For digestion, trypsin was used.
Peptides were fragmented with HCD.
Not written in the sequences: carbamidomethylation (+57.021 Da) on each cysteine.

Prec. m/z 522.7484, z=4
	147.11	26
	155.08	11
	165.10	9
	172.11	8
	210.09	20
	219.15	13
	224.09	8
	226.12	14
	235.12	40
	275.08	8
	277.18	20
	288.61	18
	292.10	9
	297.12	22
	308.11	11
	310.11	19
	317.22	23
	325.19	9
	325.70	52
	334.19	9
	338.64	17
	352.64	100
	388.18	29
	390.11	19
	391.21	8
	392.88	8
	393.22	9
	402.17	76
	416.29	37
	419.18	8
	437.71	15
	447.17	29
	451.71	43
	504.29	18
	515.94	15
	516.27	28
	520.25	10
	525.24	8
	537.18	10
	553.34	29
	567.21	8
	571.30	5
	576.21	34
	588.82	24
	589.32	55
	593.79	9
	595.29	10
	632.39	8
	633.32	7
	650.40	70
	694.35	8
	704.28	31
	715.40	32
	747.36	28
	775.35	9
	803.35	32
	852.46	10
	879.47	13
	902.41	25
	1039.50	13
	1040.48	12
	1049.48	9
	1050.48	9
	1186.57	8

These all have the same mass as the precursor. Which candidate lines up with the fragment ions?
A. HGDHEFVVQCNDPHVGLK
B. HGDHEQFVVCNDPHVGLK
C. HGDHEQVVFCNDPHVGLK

C, peptide HGDHEQVVFCNDPHVGLK.

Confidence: very strong, 99%
Fragment matches: 147.11 = y1, 224.09 = b4++, 235.12 = int(PH), 275.08 = int(CN), 277.18 = y5++, 288.61 = b5++, 292.10 = b3-H2O, 308.11 = int(FC), 310.11 = b3, 317.22 = y3, 325.70 = y6++, 334.19 = int(PHV), 352.64 = b6++, 390.11 = int(CND), 391.21 = int(PHVG), 402.17 = b7++, 416.29 = y4, 419.18 = a4, 447.17 = b4, 451.71 = b8++, 520.25 = y9++, 525.24 = b9++, 537.18 = int(FCND), 553.34 = y5, 576.21 = b5, 593.79 = y10++, 650.40 = y6, 704.28 = b6, 775.35 = a7, 803.35 = b7, 879.47 = y8, 902.41 = b8, 1039.50 = y9, 1049.48 = b9, 1050.48 = b9 M+1, 1186.57 = y10